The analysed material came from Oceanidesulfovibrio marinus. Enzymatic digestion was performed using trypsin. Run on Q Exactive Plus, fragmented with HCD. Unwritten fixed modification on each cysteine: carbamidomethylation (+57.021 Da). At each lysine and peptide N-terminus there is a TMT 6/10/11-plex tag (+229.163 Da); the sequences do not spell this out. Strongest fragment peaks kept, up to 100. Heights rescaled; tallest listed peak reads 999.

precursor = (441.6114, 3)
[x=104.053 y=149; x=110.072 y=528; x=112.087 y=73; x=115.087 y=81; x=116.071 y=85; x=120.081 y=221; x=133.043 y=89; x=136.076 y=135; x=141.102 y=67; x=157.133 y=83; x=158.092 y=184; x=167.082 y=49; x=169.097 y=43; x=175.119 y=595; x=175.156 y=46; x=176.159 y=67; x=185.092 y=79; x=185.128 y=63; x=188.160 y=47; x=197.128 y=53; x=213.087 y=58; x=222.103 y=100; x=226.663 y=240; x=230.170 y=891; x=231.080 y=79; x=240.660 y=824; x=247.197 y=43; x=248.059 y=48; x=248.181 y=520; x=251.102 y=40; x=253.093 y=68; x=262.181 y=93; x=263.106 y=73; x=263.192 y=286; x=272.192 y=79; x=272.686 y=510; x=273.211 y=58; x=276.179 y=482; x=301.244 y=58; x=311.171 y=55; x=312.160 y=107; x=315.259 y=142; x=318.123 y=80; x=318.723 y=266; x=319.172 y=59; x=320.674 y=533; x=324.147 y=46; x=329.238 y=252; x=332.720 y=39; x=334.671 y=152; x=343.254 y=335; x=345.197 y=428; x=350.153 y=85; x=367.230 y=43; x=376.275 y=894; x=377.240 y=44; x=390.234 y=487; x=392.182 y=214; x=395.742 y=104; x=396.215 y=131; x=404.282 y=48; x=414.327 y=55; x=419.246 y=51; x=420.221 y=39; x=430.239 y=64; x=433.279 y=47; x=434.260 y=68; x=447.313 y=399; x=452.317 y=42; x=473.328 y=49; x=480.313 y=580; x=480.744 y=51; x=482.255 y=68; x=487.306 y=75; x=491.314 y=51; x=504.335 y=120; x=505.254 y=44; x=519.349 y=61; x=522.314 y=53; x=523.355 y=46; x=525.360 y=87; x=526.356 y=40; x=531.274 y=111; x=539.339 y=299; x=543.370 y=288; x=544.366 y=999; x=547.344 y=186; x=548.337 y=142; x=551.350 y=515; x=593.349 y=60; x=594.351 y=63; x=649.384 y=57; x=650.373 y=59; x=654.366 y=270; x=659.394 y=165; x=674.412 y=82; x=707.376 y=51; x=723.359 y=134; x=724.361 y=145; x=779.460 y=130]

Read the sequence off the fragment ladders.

The precursor at m/z 441.6114, charge 3+, has a neutral mass of 1321.812 Da.

y-ion series, C-terminus onward, starting at 19.018 (water plus a proton):
y1 376.275: +357.257 = K(+229.16)
y2 447.313: +71.038 = A
y3 544.366: +97.053 = P
y4 659.394: +115.028 = D
From the last y ion to the whole peptide (MH+): 663.43 = residues left unassigned

b series read N-terminus first; origin at a proton (1.007):
b1 343.254: +342.247 = L/I with the terminal +229.16
b2 480.313: +137.059 = H
b3 551.350: +71.037 = A
b5 779.460: +228.110 = a gap (could be D + L/I, or E + V, or M + P, in either order)
(MH+ - H2O) less the final b ion: 525.35 = residues left unassigned

From b 551.350, y 659.394 and the neutral mass: 113.08 = L/I

The matching sequence is IHAIDPAK, which has a calculated mass of 1321.812 Da. Telling L from I takes more than these masses.

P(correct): 99%
Peak labels: 110.07 -> immonium H, 141.10 -> internal-PA-CO, 157.13 -> internal-AI-CO, 169.10 -> internal-PA, 185.09 -> internal-DP-CO, 185.13 -> internal-AI, 213.09 -> internal-DP, 230.17 -> intact tag, 240.66 -> b2++, 272.69 -> y3++, 276.18 -> b3++, 315.26 -> a1, 332.72 -> b4++, 343.25 -> b1, 376.28 -> y1, 390.23 -> b5++, 447.31 -> y2, 452.32 -> a2, 480.31 -> b2, 523.36 -> a3, 526.36 -> y3-H2O, 544.37 -> y3, 551.35 -> b3, 659.39 -> y4, 779.46 -> b5